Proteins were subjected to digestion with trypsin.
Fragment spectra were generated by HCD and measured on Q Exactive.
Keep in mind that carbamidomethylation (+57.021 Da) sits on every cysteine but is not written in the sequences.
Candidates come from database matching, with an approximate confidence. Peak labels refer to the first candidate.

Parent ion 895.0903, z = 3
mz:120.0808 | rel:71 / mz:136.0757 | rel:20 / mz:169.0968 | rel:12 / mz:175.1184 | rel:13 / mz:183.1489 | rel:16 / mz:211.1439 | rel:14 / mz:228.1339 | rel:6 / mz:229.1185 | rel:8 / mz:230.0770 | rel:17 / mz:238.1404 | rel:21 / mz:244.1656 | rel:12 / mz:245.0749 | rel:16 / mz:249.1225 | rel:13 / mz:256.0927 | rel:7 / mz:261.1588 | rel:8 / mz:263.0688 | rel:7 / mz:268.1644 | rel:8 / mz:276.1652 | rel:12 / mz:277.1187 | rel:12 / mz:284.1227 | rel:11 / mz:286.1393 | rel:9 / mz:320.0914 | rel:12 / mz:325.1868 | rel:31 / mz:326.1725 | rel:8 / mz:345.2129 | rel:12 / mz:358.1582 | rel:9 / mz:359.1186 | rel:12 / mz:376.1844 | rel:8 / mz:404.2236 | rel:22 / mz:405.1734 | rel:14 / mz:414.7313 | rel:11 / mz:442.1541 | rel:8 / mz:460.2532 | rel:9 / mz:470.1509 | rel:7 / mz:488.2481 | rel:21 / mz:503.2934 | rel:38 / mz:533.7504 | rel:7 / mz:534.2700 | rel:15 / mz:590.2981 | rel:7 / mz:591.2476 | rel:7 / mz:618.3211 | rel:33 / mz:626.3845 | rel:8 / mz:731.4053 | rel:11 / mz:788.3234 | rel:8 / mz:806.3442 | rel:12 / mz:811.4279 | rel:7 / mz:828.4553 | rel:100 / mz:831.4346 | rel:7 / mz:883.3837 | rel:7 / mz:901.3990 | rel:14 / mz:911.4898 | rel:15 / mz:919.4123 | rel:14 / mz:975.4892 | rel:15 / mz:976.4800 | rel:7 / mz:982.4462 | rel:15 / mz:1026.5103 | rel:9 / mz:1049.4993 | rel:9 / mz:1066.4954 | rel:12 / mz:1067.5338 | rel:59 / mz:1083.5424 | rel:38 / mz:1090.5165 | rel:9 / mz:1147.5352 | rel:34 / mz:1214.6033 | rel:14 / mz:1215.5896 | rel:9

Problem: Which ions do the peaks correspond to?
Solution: 175.1184 [y1] | 276.1652 [y2] | 404.2236 [y3] | 503.2934 [y4] | 618.3211 [y5] | 731.4053 [y6] | 828.4553 [y7] | 414.7313 [y7^2+] | 975.4892 [y8] | 488.2481 [y8^2+] | 1090.5165 [y9] | 1147.5352 [y10] | 277.1187 [b2] | 405.1734 [b3] | 591.2476 [b5] | 919.4123 [b9] | 1066.4954 [b10] | 811.4279 [y7-NH3] | 911.4898 [y8-CH4SO] | 1083.5424 [y10-CH4SO] | 788.3234 [b8-H2O] | 901.3990 [b9-H2O] | 249.1225 [a2] | 183.1489 [int PL-CO] | 211.1439 [int PL] | 228.1339 [int VQ] | 229.1185 [int LD] | 230.0770 [int DGG] | 245.0749 [int DE] | 261.1588 [int LF] | 263.0688 [int DM[Oxidation]] | 286.1393 [int IGD] | 320.0914 [int GDM[Oxidation]] | 326.1725 [int PLD] | 358.1582 [int LDE] | 376.1844 [int FLD] | 120.0808 [immonium F]

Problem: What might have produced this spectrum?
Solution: {"FEQADGGTLFLDEIGDM[Oxidation]PLDVQTR": 0.99}